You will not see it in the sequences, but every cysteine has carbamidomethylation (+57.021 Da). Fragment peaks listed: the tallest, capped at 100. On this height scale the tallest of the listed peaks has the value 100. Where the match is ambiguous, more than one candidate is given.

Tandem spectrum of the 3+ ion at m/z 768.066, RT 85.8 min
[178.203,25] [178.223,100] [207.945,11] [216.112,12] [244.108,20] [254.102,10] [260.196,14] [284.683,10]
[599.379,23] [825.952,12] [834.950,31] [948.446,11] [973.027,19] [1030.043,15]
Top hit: GWNYILEK[GG]YDGHLPIEIK, 90%
Mods: a diglycine remnant of ubiquitin on K8
Elemental formula: C108H160N26O30
Intensity explained: 46%
Backbone bonds with an ion: 5 of 17
Protein: Nicotinamide phosphoribosyltransferase (NAMPT, P43490)
Taxon: Homo sapiens
Order taken from the database: G1-W2, Y4-I5, L6-L13, P14-E16, I17-K18
Peak identities:
a2 216.112
b2 244.108
y2 260.196
y5 599.379
y13-H2O 2+ 825.952
y13 2+ 834.950
y15 2+ 973.027
y16 2+ 1030.043

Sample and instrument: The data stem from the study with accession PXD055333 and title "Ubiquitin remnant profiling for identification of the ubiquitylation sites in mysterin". Taxon: Homo sapiens. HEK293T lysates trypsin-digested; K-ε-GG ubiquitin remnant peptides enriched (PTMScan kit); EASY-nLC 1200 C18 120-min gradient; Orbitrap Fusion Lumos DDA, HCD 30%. Experimental condition: strain: HEK293T; material: cells; extract: K-ε-GG ubiquitin remnant peptide enrichment. Proteolytic enzyme: trypsin. Tandem mass spectra were obtained on Orbitrap Fusion Lumos by means of HCD fragmentation.